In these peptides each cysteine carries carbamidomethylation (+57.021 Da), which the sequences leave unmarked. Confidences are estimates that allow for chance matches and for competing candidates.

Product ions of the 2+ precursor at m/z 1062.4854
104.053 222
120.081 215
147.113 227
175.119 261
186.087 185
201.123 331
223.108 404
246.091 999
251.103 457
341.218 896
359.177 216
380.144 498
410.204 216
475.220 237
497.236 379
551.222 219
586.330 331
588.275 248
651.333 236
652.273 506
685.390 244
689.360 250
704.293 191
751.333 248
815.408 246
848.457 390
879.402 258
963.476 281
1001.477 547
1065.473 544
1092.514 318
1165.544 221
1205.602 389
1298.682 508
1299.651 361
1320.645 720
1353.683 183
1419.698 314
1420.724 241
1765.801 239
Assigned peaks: y1 +R at 175.119, y4 +DM[Oxidation]N at 551.222, y5 +T at 652.273, y6 +V at 751.333, y7 +Q at 879.402, y8 +W at 1065.473, b4 at 410.204, b5 +S at 497.236, y5-CH4SO at 588.275, y8-CH4SO at 1001.477, imm M at 104.053
Sequence: [Gln->pyro-Glu]-QIANSQDGYVWQVTDM[Oxidation]NR
ID confidence: 0.90
PTMs: cyclisation to pyroglutamate on the N-terminus and oxidation on M16
Elemental formula: C90H134N26O32S
Monoisotopic mass: 2122.9378 Da
Intensity explained: 26%
Stretches of unproven order: Q1-N4, Q6-V10, D15-N17

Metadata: This one is from Homo sapiens. The enzyme used for digestion was trypsin. Spectra from Q Exactive Plus, fragmentation method HCD.